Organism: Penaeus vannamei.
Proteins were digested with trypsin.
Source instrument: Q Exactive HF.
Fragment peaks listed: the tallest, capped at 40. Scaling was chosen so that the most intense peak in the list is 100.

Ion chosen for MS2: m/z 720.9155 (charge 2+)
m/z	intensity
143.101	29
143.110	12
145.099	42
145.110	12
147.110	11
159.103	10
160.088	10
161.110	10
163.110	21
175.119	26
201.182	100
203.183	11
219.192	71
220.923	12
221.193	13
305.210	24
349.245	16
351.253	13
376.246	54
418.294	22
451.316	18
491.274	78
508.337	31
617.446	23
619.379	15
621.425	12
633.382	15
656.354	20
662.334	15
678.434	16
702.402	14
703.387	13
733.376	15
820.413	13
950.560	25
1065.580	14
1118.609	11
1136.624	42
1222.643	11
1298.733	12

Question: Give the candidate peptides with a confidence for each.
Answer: {"[+304.2054]-AN[+0.9840]GNASLGK[+304.2054]": 0.99}

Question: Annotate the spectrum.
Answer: intact tag (305.21), b1 (376.25), y1 (451.32), b2 (491.27), y2 (508.34), y3 (621.43), b4 (662.33), b5 (733.38), b6 (820.41), y7 (950.56), y8 (1065.58)

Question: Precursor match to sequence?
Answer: Computed m/z 720.9170, giving -2.0 ppm error.

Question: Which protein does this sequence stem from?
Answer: Fructose-bisphosphate aldolase (C7M84_007123, A0A3R7PR20), residues 454 to 462; it is shared, with other genes numbering 1.